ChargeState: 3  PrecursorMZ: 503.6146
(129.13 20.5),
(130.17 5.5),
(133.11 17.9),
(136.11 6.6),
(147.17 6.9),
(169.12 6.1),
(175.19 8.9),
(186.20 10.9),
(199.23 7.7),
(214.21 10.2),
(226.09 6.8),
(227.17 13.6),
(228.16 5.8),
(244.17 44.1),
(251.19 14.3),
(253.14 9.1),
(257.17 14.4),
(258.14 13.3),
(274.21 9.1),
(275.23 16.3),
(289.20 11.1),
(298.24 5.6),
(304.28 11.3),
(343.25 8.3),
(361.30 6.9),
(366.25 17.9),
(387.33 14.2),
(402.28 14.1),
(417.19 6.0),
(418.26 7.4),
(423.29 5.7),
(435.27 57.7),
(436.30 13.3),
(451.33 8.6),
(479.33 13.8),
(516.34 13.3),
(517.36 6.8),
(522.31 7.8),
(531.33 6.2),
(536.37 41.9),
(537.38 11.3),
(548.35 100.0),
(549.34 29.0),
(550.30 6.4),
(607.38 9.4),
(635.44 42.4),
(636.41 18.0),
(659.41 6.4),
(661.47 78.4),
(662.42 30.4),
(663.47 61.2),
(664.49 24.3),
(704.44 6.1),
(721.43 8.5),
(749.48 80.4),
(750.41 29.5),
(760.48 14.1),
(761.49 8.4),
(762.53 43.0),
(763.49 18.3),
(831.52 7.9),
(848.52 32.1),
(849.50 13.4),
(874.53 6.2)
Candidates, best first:
  LHDIGVNVLIC[+57.0215]QK	very strong
Error: +2.6 ppm
Intensity explained: 60%
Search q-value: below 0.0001
Taxon: Nitrosopumilus maritimus
Neutral mass: 1507.822 Da
Fragment matches: 548.35 y4, 749.48 b7, 661.47 y5, 435.27 y3, 635.44 b6, 536.37 b5, 848.52 b8, 662.42 y5 M+1, 750.41 b7 M+1, 549.34 y4 M+1, 129.13 y1-H2O, 636.41 b6 M+1, 366.25 b3, 275.23 y2, 251.19 b2, 760.48 y6, 479.33 b4, 849.50 b8 M+1, 436.30 y3 M+1, 537.38 b5 M+1, 451.33 a4, 761.49 y6 M+1, 831.52 b8-NH3, 418.26 y3-NH3, 147.17 y1, 874.53 y7, 531.33 y4-NH3, 417.19 y3-H2O

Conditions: Organism(s): Nitrosopumilus maritimus SCM1. The sample: strain: SCM1; material: whole cells; medium: trace metal clean medium with 1 mM ammonia. The sample was digested using trypsin. Instrument: Orbitrap Fusion. Expect fragment mass errors of up to 0.5 m/z.